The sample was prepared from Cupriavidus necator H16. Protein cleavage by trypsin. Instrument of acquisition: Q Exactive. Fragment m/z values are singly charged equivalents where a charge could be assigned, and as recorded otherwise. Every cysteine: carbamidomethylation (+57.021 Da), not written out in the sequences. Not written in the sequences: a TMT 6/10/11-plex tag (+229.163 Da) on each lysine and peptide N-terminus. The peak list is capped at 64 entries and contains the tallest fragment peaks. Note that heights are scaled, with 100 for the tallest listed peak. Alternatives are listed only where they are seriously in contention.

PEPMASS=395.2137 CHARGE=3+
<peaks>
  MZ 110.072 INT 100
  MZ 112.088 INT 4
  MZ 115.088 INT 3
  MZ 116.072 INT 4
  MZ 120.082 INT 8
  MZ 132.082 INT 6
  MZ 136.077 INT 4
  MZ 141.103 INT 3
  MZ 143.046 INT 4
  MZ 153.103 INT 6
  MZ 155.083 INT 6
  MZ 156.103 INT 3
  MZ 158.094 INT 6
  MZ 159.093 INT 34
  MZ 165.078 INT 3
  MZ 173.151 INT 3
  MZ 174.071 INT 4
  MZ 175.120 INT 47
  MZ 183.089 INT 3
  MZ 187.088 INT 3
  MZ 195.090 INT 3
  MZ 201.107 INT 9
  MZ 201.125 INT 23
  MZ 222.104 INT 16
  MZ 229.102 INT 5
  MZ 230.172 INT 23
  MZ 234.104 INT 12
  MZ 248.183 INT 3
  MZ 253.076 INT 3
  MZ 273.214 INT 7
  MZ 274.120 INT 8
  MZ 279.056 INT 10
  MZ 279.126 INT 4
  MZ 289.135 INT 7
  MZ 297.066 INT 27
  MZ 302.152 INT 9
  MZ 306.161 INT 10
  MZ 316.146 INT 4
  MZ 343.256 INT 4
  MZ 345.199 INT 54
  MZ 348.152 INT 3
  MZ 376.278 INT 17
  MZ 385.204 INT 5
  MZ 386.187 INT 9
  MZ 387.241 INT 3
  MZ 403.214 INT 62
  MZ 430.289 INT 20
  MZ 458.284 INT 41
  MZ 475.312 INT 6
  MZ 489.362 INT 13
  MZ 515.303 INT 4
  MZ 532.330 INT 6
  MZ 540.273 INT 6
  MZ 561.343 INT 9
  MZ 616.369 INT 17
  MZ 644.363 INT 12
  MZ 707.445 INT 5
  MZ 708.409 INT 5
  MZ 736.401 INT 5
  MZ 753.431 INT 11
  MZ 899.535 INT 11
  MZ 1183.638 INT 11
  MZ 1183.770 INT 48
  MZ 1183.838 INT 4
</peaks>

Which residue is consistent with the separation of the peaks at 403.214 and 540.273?
Between the peaks lies a gap of 137.059, matching histidine (H), for which the residue mass is 137.059.

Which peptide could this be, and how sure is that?
DLWHPMR, probability 99%

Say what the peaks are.
110.072 Imm-H, 403.214 y3, 345.199 b1, 175.120 y1, 458.284 b2, 159.093 Imm-W, 230.172 cleaved tag, 430.289 a2, 616.369 a3, 644.363 b3, 1183.638 p, 306.161 y2, 386.187 y3-NH3, 201.107 PM-CO internal, 289.135 y2-NH3, 540.273 y4, 158.094 y1-NH3, 229.102 PM internal, 385.204 y3-H2O, 112.088 Imm-R-NH3

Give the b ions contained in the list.
b1, b2 and b3.

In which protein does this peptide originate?
Xanthine dehydrogenase family protein molybdopterin-binding subunit (E6A55_08345, A0AAE5ZE43), residues 149 to 155; number of other genes with the same peptide: 1.

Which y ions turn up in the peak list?
y1, y2, y3 and y4.